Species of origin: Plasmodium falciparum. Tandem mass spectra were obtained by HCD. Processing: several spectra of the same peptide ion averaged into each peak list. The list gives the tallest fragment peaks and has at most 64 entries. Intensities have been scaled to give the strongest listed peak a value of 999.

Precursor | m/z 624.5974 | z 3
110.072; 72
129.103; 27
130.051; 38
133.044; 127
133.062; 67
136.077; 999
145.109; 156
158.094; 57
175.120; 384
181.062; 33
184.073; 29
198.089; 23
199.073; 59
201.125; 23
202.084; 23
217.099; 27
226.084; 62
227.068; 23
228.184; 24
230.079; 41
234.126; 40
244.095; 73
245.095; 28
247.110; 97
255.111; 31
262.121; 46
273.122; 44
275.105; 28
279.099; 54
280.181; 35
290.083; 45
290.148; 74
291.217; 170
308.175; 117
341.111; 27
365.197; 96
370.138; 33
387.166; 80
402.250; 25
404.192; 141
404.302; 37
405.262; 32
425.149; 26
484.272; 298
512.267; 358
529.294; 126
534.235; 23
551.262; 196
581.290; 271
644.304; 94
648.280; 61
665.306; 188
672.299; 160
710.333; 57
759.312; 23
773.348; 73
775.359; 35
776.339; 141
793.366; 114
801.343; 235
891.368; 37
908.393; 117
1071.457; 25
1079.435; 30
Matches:
#1 (+144.10)-YGFC(+57.02)EYDQNFNDR (high)
PTMs: an iTRAQ 4-plex tag on the N-terminus and carbamidomethylation on C4
Elemental formula: C79[13C]3H110N21[15N]O27S
Share of listed intensity explained: 76%
Residues whose order the peaks leave open: none
Fragment matches:
- 133.044: imm C(cam)
- 136.077: imm Y
- 145.109: cleaved tag
- 158.094: y1-NH3
- 175.120: y1
- 202.084: internal ND-CO
- 230.079: internal ND
- 234.126: internal NF-CO
- 244.095: internal DQ
- 245.095: internal DQ M+1
- 262.121: internal NF
- 273.122: y2-NH3
- 279.099: internal YD
- 280.181: a1
- 290.083: internal C(+57.02)E
- 290.148: y2
- 308.175: b1
- 365.197: b2
- 387.166: y3-NH3
- 404.192: y3
- 484.272: a3
- 512.267: b3
- 534.235: y4-NH3
- 551.262: y4
- 644.304: a4
- 648.280: y5-NH3
- 665.306: y5
- 672.299: b4
- 773.348: a5
- 775.359: y6-H2O
- 776.339: y6-NH3
- 793.366: y6
- 801.343: b5
- 891.368: y7-NH3
- 908.393: y7
- 1071.457: y8
- 1079.435: b7